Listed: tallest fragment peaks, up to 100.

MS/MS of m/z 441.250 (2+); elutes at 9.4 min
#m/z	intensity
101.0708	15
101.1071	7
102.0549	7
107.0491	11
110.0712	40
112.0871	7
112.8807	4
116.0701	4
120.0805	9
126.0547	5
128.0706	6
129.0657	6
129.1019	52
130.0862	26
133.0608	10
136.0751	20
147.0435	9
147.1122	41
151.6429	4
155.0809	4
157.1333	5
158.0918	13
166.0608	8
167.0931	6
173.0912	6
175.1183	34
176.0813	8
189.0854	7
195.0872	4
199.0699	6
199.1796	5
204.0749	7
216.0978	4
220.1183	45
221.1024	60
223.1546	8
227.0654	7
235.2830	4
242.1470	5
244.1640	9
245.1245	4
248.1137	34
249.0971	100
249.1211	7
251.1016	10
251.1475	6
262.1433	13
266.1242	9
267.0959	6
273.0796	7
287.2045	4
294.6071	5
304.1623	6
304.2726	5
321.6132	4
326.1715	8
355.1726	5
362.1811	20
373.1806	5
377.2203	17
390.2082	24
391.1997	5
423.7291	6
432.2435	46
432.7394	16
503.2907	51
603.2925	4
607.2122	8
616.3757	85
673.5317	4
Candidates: {"QHLLQSR": 0.98}
PTMs: none
Chemical formula: C37H64N14O11
Matched intensity: 51%
Cleavages seen: 5 of 6
Source protein: tRNA (32-2'-O)-methyltransferase regulator THADA (THADA, Q6YHU6)
Residues: 1098-1104
Species: Homo sapiens
Neutral mass: 880.485 Da
Stretches of unproven order: Q5-S6
Peak identities: 101.0708 a1; 110.0712 immonium H; 112.0871 immonium R-NH3; 158.0918 y1-NH3; 175.1183 y1; 216.0978 internal QS; 223.1546 internal HL-CO; 242.1470 internal LQ; 245.1245 y2-NH3; 248.1137 b2-H2O; 249.0971 b2-NH3; 251.1475 internal HL; 266.1242 b2; 362.1811 b3-NH3; 373.1806 y3-NH3; 377.2203 y6 2+; 390.2082 y3; 432.2435 precursor-H2O 2+; 432.7394 precursor-NH3 2+; 503.2907 y4; 616.3757 y5

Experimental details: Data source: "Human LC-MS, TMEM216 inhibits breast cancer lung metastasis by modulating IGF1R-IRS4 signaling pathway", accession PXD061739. Species: Homo sapiens. Experimental condition: strain: 293FT; material: cells; genotype: Flag-TMEM216 expression; treatment: Flag pull-down, bait TMEM216; extract: anti-Flag affinity eluate, SDS-PAGE gel band. The proteins were cleaved with trypsin. Recorded with HCD fragmentation (instrument: Q Exactive).